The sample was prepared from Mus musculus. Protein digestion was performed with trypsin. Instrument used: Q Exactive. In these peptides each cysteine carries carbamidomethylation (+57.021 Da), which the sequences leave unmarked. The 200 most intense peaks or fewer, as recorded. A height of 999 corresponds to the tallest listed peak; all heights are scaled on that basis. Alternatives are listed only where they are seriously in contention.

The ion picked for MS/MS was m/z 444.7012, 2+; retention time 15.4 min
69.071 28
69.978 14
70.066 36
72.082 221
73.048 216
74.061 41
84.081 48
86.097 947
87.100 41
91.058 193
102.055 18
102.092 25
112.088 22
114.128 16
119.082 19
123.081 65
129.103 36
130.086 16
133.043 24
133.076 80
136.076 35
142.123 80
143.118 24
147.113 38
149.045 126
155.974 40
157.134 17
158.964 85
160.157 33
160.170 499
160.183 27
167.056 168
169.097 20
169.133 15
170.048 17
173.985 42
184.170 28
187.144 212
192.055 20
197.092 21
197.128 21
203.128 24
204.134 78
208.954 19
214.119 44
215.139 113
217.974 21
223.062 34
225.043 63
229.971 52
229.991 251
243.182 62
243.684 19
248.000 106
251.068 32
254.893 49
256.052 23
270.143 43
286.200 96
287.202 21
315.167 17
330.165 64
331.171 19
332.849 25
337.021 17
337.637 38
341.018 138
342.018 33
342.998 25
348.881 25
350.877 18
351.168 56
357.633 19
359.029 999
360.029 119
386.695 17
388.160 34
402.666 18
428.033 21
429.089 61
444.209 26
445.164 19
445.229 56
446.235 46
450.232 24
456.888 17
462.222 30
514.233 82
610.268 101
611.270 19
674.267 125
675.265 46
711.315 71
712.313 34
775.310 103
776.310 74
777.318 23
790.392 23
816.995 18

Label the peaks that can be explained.
147.113 (y1+ +K), 204.134 (y2+ +G), 351.168 (y3+ +M[Oxidation]), 514.233 (y4+ +Y), 674.267 (y5+ +C), 337.637 (y5++), 775.310 (y6+ +T), 388.160 (y6++), 215.139 (b2+ +IT), 129.103 (y1-H2O+), 130.086 (y1-NH3+), 450.232 (y4-CH4SO+), 610.268 (y5-CH4SO+), 711.315 (y6-CH4SO+), 197.128 (b2-H2O+), 187.144 (a2+), 74.061 (imm T), 84.081 (imm K-NH3), 86.097 (imm L/I), 133.043 (imm C(cam)), 136.076 (imm Y), 87.100 (imm L/I M+1), 611.270 (y5-CH4SO+ M+1), 675.265 (y5+ M+1), 712.313 (y6-CH4SO+ M+1), 776.310 (y6+ M+1), 777.318 (y6+ M+2)

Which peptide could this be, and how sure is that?
ITCYM[Oxidation]GK
Estimated probability: 99%

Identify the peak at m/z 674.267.
The ion y5+ gives the peak at m/z 674.267; it corresponds to the last 5 residues (CYMGK), charge 1+.

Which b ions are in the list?
b2.